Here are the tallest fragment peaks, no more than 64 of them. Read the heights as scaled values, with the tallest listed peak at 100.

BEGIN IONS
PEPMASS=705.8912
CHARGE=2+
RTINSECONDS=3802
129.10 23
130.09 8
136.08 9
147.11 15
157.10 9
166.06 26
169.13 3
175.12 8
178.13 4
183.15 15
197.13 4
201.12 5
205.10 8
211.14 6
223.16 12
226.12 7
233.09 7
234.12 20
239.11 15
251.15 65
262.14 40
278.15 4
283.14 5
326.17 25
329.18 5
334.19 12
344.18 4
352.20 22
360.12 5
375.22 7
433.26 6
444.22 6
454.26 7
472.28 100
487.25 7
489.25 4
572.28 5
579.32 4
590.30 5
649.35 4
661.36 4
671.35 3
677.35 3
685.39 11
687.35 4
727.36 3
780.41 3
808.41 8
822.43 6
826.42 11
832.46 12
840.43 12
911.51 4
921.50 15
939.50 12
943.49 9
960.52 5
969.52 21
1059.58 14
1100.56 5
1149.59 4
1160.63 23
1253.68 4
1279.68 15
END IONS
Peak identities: 147.11 -> y1 +K, 262.14 -> y2 +D, 375.22 -> y3 +I, 472.28 -> y4 +P, 685.39 -> y7 +GGV, 832.46 -> y8 +F, 960.52 -> y9 +Q, 1059.58 -> y10 +V, 1160.63 -> y11 +T, 649.35 -> y12 2+ +H, 251.15 -> b2 +IH, 352.20 -> b3 +T, 579.32 -> b5 +VQ, 840.43 -> b8 +FGG, 939.50 -> b9 +V, 129.10 -> y1-H2O, 130.09 -> y1-NH3, 454.26 -> y4-H2O, 943.49 -> y9-NH3, 1279.68 -> y12-H2O, 334.19 -> b3-H2O, 433.26 -> b4-H2O, 822.43 -> b8-H2O, 921.50 -> b9-H2O, 223.16 -> a2, 911.51 -> a9, 157.10 -> internal GV, 169.13 -> internal VP-CO, 183.15 -> internal PI-CO, 197.13 -> internal VP, 201.12 -> internal TV, 211.14 -> internal PI, 239.11 -> internal HT, 326.17 -> internal PID, 329.18 -> internal TVQ
Interpretation: IHTVQFGGVPIDK (prob. 99%)
Mods: none | Precursor error: +0.8 ppm | Bonds covered: 11 of 12 | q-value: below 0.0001 | Measured neutral mass: 1409.768 Da | Residues the ladder does not order: none

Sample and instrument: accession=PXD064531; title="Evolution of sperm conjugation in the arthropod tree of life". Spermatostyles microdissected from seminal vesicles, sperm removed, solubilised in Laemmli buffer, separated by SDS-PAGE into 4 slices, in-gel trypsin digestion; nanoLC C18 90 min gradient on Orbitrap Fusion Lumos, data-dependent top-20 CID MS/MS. Conditions of this sample: organism: Cuerna striata; material: spermatostyles (pooled from several males); extract: SDS-PAGE gel slice, in-gel tryptic digest; fraction: gel slice 2. Protein cleavage by trypsin. Mass spectrometer: Orbitrap Fusion Lumos.